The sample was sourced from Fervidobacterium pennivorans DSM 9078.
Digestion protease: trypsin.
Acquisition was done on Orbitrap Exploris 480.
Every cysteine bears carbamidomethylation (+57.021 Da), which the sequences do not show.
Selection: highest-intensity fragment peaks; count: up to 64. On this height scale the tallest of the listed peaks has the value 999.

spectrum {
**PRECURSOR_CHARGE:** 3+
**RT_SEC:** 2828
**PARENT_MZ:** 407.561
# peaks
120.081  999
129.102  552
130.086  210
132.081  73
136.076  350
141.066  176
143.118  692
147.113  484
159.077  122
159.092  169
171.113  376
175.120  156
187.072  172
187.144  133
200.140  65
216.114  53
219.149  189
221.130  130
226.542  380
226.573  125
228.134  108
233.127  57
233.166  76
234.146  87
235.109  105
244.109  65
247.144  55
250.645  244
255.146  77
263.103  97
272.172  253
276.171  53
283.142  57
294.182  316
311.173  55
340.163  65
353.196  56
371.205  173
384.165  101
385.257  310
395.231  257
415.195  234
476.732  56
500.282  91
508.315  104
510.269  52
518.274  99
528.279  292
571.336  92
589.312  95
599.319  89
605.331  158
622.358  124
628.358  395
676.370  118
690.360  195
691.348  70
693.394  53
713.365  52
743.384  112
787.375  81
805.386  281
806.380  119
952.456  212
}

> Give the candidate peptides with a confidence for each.
DGKGGIANLTFK
Assignment confidence: 0.99

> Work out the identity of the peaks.
120.081 immonium F; 129.102 y1-H2O; 130.086 y1-NH3; 147.113 y1; 228.134 internal-GGI; 276.171 y2-H2O; 283.142 b3-H2O; 294.182 y2; 340.163 b4-H2O; 395.231 y3; 415.195 b5; 500.282 a6; 508.315 y4; 510.269 b6-H2O; 528.279 b6; 599.319 b7; 605.331 y5-NH3; 622.358 y5; 676.370 y6-NH3; 693.394 y6; 713.365 b8

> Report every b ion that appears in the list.
b5, b6, b7 and b8.

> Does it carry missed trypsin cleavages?
Cleavage was missed after K3, for a total of 1.